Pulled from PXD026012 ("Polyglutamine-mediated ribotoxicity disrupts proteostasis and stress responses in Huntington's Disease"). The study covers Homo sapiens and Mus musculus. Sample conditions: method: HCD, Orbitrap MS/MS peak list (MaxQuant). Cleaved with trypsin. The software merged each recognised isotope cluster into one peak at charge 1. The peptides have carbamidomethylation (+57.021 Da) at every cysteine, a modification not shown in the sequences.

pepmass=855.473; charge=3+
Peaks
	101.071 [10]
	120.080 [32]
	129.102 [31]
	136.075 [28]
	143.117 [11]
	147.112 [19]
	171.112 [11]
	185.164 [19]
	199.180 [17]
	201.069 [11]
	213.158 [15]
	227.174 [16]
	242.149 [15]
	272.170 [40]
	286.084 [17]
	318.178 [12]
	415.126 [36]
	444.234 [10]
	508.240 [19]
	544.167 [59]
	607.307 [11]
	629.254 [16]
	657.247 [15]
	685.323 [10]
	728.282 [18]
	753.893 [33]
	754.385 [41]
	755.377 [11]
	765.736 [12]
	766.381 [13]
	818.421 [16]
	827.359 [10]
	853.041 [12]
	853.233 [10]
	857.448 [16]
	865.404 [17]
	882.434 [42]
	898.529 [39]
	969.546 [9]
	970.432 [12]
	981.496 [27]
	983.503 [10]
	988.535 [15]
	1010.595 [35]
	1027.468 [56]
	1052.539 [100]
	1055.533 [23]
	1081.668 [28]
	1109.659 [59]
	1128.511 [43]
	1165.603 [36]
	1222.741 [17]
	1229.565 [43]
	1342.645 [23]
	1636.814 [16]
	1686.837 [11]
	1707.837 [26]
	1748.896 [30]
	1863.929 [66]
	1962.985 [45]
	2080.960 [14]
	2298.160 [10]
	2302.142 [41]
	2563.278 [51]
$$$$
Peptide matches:
1) IQKILATGANVILTTGGIDDM(+15.99)YLK | 0.90
Chemical formula: C114H194N28O36S; Matched intensity: 26%; Bond coverage: 9 of 23; Residues the ladder does not order: I1-Q2, K3-N10, G16-D19, D20-L23
Assignments:
1109.659 → b11
1027.468 → y9
1229.565 → y11
1128.511 → y10
1010.595 → b10
129.102 → y1-H2O
1081.668 → a11
136.075 → Imm-Y
1342.645 → y12
147.112 → y1
1222.741 → b12
242.149 → b2
101.071 → Imm-Q
685.323 → y5